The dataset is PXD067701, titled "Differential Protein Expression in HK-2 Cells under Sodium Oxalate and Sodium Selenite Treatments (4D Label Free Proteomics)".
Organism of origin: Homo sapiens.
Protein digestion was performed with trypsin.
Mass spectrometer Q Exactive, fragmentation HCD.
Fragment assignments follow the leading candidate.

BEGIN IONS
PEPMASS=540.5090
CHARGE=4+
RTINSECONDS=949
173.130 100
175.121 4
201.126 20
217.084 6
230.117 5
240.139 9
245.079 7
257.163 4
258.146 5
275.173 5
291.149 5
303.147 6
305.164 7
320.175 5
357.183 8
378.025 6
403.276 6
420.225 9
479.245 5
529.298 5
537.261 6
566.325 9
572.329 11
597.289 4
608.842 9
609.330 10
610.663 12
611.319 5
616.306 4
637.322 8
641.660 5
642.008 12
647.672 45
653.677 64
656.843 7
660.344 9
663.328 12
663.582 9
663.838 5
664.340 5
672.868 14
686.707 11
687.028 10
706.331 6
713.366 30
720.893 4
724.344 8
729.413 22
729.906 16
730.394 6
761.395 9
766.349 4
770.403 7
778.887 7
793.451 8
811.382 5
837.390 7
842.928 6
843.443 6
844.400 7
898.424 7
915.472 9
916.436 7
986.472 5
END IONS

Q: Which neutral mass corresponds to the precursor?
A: M = (m/z − 1.00728) × 4 = 2158.007 Da.

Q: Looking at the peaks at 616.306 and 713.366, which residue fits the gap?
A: Difference 97.060, in line with proline (P) (residue mass 97.053).

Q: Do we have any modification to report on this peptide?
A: No.

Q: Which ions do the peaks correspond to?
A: y5 = 479.245, y6 +H = 616.306, y7 +P = 713.366, y7(2+) = 357.183, y8 +M = 844.400, y10 +AA = 986.472, y11(2+) +S = 537.261, b2 +YR = 320.175, b5 +PGY = 637.322, b6 +S = 724.344, b7 +S = 811.382, y2-17 = 201.126, y9-17 = 898.424, b2-17 = 303.147, b6-18 = 706.331

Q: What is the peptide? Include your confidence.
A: YRPGYSSSSTSAAMPHSSSAK (prob. 99%)

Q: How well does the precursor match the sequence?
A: A theoretical m/z of 540.5010 puts the error at +14.8 ppm.

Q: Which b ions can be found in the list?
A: b2, b5, b6 and b7.

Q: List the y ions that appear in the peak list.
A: y5, y6, y7, y8, y10 and y11.